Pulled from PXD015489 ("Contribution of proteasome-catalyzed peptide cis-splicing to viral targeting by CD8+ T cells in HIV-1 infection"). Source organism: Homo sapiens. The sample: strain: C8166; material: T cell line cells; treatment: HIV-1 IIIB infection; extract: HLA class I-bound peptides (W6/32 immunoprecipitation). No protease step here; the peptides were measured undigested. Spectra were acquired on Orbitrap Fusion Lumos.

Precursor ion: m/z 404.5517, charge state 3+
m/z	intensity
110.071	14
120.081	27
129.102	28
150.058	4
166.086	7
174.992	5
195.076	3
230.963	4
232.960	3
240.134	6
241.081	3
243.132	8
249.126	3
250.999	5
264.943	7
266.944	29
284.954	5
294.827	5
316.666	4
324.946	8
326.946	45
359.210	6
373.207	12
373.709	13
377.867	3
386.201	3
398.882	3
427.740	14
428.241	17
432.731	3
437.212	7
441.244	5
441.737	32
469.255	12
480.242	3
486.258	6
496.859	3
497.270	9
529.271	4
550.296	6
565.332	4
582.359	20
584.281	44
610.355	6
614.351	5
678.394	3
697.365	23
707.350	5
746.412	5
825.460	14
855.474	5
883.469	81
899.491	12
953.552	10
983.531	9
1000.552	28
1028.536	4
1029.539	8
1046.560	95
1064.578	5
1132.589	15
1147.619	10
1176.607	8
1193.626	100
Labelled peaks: 166.086 = y1 +F | 469.255 = y3 +RF | 584.281 = y4 +D | 697.365 = y5 +I | 825.460 = y6 +K | 953.552 = y7 +K | 899.491 = b7 | 1046.560 = b8 +F | 1064.578 = y8-H2O | 241.081 = b2-H2O | 497.270 = b4-H2O | 610.355 = b5-H2O | 441.244 = b7-H2O++ | 441.737 = b7-NH3++ | 1029.539 = b8-NH3 | 120.081 = imm F
Sequence: EEKKIDRFF
Conf.: confident
Modified residues: none
Formula: C56H86N14O16
Theoretical neutral mass: 1210.6346 Da
Intensity explained: 34%
Bond coverage: 7 of 8
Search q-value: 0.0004
Species: Homo sapiens